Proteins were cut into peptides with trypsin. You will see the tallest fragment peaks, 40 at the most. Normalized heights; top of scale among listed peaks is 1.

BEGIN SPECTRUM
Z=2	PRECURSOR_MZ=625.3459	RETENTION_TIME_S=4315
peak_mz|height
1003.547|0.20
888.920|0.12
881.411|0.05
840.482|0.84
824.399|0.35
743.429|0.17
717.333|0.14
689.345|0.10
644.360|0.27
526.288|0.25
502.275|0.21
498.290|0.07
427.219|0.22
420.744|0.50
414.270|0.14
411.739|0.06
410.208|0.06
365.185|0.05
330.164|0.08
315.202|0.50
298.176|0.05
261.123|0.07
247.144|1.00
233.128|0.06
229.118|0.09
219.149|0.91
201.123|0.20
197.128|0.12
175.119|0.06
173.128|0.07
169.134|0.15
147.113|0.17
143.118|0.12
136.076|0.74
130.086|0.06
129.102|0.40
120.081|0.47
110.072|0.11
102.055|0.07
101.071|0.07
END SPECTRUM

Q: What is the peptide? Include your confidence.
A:
- VFYPVTEVPAK - 99%

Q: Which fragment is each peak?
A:
247.144,b2
219.149,a2
840.482,y8
136.076,imm. Y
315.202,y3
420.744,y8++
120.081,imm. F
129.102,y1-H2O
644.360,y6
526.288,y5-NH3
427.219,internal PVTE
502.275,y9++
201.123,y2-NH3
1003.547,y9
147.113,y1
743.429,y7
169.134,internal PV-CO
414.270,y4
197.128,internal PV
229.118,internal EV
330.164,internal VTE
261.123,internal YP
102.055,imm. E
130.086,y1-NH3
411.739,y8-H2O++
233.128,internal YP-CO
410.208,b3
298.176,y3-NH3

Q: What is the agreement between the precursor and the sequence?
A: The deviation from the calculated m/z of 625.3450 is +1.5 ppm.

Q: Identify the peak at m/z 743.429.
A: m/z 743.429 is assigned as y7, that is, the last 7 residues (VTEVPAK), charge 1+.

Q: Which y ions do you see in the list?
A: y1, y3, y4, y6, y7, y8 and y9.

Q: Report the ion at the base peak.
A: m/z 247.144, ion b2, the first 2 residues (VF), charge 1+.